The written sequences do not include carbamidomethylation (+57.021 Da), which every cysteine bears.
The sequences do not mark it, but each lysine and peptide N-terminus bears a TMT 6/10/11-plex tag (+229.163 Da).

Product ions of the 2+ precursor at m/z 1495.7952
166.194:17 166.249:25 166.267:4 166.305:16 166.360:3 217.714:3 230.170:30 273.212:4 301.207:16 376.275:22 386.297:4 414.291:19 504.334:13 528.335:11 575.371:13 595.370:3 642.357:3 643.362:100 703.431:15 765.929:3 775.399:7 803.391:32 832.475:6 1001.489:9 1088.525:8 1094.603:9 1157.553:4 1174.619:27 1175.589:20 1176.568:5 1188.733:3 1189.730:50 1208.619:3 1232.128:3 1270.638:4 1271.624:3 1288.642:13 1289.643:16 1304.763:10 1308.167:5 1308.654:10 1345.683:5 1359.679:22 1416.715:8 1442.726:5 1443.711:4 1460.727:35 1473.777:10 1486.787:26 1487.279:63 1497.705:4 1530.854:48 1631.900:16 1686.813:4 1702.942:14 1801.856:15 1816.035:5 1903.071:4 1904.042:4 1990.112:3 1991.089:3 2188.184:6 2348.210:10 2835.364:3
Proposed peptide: AINDCPTSSLATPEDKEQAQK - very high
Theoretical neutral mass: 2989.5635 Da
Mass error: +4.1 ppm
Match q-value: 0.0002
Residues the ladder does not order: P6-T7, P13-E14
Annotation: whole tag at 230.170, a1+ at 273.212, b1+ at 301.207, y1+ at 376.275, a2+ at 386.297, b2+ at 414.291, y2+ at 504.334, b3+ at 528.335, y3+ at 575.371, b4+ at 643.362, y4+ at 703.431, a5+ at 775.399, b5+ at 803.391, y5+ at 832.475, b7+ at 1001.489, b8+ at 1088.525, y16++ at 1094.603, b9-H2O+ at 1157.553, y17++ at 1174.619, y6+ at 1189.730, b18++ at 1208.619, y18++ at 1232.128, b10-H2O+ at 1270.638, b10-NH3+ at 1271.624, b10+ at 1288.642, b10+ iso1 at 1289.643, y7+ at 1304.763, b20++ at 1308.167, y20++ at 1345.683, b11+ at 1359.679, b12-H2O+ at 1442.726, b12-NH3+ at 1443.711, b12+ at 1460.727, precursor-H2O++ at 1486.787, precursor-NH3++ at 1487.279, y9+ at 1530.854, y10+ at 1631.900, b14+ at 1686.813, y11+ at 1702.942, b15+ at 1801.856, y12+ at 1816.035, y13+ at 1903.071, y14+ at 1990.112, y16+ at 2188.184, y17+ at 2348.210

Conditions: Source organism: Rattus norvegicus. Sample details: material: adenohypophysis; multiplexed conditions: negative control and GnRH (gonadorelin) treated. The digest was prepared with trypsin. MS/MS on Q Exactive HF, fragmentation by HCD.